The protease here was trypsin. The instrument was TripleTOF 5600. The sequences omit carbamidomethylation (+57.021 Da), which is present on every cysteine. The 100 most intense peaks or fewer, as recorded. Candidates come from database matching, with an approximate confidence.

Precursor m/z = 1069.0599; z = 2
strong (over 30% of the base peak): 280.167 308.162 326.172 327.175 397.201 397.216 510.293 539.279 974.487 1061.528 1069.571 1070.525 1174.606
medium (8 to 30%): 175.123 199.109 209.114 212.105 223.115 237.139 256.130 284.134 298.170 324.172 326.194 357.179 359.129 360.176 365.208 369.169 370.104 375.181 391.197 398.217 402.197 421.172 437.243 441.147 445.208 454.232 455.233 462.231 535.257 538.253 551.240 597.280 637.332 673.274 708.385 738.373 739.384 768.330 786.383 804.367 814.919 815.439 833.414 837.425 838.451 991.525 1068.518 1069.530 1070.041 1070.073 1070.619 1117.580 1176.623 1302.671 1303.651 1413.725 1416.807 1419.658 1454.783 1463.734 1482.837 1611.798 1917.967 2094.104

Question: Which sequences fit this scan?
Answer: (-17.03)-QTLALPDLQLSHVTVFTDR
Reliability: 0.90

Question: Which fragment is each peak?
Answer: a3 (298.17); b3-18 (308.16); b3 (326.17); y3 (391.20); b4 (397.20); b5 (510.29); y4 (538.25); y5 (637.33); y12^2+ (708.39); y6 (738.37); y7 (837.43); y8 (974.49); y9 (1061.53); y10 (1174.61); y11 (1302.67)

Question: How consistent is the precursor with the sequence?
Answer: The theoretical value, m/z 1069.0680, yields a relative error of -7.6 ppm.